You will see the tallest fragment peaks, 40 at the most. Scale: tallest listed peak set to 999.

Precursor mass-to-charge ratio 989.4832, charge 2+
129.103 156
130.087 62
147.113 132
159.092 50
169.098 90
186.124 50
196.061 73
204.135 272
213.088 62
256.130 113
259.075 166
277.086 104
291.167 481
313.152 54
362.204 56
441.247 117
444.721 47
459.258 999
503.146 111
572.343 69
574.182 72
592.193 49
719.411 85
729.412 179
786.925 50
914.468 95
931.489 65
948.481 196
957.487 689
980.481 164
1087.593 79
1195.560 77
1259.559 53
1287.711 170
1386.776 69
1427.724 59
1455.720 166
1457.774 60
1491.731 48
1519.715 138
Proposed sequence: EM[Oxidation]EDAVSIRPDFLPASGK (confident)
PTMs: oxidation on M2
Elemental formula: C85H136N22O30S
Calculated monoisotopic mass: 1976.9513 Da
Mass error: +0.3 ppm
Share of listed intensity explained: 92%
Backbone bonds with an ion: 14 of 17
Ions assigned: 459.258 y5 | 957.487 parent-CH4SO++ | 291.167 y3 | 204.135 y2 | 729.412 y14++ | 1287.711 y12 | 259.075 b2-H2O | 1455.720 b13-CH4SO | 980.481 parent-H2O++ | 129.103 y1-H2O | 1519.715 b13 | 147.113 y1 | 441.247 y5-H2O | 256.130 PAS internal | 503.146 b4-H2O | 277.086 b2 | 914.468 y9-NH3 | 169.098 PA internal | 719.411 y7 | 1087.593 y10 | 1195.560 b11-CH4SO | 574.182 b5-H2O | 572.343 y6 | 1386.776 y13 | 931.489 y9 | 213.088 b2-CH4SO | 130.087 y1-NH3 | 362.204 y4 | 313.152 PASG internal | 1259.559 b11 | 786.925 y15++ | 186.124 y2-H2O | 592.193 b5 | 1491.731 a13

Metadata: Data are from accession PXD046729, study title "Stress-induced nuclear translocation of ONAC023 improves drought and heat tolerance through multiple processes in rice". In terms of species, the sample is from Oryza sativa. The study asks how the rice NAC transcription factor ONAC023 is moved into the nucleus under drought and heat stress. Anti-FLAG immunoprecipitation followed by mass spectrometry was done on seedlings of a line overexpressing FLAG-tagged ONAC023 and on wild-type seedlings, after drought or heat stress, in two repeats, to find interacting proteins. Seedlings crosslinked with EGS and formaldehyde, proteins extracted and immunoprecipitated with anti-FLAG magnetic beads, eluted, briefly run on SDS-PAGE, in-gel trypsin digestion; LC-MS/MS on Orbitrap Velos Pro. Experimental condition: strain: Zhonghua 11 (japonica); material: seedlings; extract: anti-FLAG immunoprecipitation, in-gel trypsin digest. Spectra from LTQ Orbitrap Velos.